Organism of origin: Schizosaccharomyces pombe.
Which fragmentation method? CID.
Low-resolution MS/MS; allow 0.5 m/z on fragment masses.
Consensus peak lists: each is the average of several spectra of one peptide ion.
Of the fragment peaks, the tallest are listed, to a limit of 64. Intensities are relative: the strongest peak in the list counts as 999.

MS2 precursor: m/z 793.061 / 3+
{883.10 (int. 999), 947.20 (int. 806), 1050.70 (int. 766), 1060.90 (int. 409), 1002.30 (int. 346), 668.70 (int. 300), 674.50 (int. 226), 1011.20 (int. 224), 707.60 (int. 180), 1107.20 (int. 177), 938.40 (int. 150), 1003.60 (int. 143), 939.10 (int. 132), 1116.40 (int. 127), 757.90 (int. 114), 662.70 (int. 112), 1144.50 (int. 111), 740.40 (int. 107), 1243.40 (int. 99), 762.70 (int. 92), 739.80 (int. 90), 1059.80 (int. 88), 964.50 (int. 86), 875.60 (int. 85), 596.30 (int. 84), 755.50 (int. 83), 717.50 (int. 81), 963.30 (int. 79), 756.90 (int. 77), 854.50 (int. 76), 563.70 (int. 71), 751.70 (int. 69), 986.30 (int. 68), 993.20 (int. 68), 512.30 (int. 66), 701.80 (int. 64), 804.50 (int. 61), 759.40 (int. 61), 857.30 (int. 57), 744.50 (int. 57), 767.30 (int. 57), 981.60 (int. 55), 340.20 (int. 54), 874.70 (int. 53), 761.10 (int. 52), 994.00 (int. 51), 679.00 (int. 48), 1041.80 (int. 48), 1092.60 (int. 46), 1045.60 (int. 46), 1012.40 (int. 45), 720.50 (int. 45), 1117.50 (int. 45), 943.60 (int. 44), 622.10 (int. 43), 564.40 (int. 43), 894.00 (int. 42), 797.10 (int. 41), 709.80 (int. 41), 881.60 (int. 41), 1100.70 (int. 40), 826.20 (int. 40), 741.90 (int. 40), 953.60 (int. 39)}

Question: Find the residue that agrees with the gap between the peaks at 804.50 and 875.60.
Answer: Difference 71.10, in line with alanine (A) (residue mass 71.04).

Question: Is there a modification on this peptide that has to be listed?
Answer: Modifications to report: none.

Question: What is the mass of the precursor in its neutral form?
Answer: 2376.161 Da, the result of (m/z minus 1.00728) times 3.

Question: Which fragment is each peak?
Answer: 512.30 [y4]; 804.50 [y6]; 875.60 [y7]; 1003.60 [y8]; 740.40 [y12++]; 797.10 [y13++]; 854.50 [y14++]; 883.10 [y15++]; 947.20 [y16++]; 1011.20 [y17++]; 674.50 [y17+++]; 1060.90 [y18++]; 707.60 [y18+++]; 1002.30 [b17++]; 1059.80 [b18++]; 340.20 [b3-NH3]; 596.30 [b5-NH3]; 981.60 [b9-H2O]; 1050.70 [b18-H2O++]; 1107.20 [b19-H2O++]; 938.40 [y16-H2O++ or y16-NH3++]; 1116.40 [b19++ or y19-H2O++]

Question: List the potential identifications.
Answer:
#1 QEVQQGDLTYVLQAYEHDLK (0.99)

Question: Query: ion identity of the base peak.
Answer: The peak at m/z 883.10 is the ion y15++, which here means the last 15 residues (GDLTYVLQAYEHDLK), charge 2+.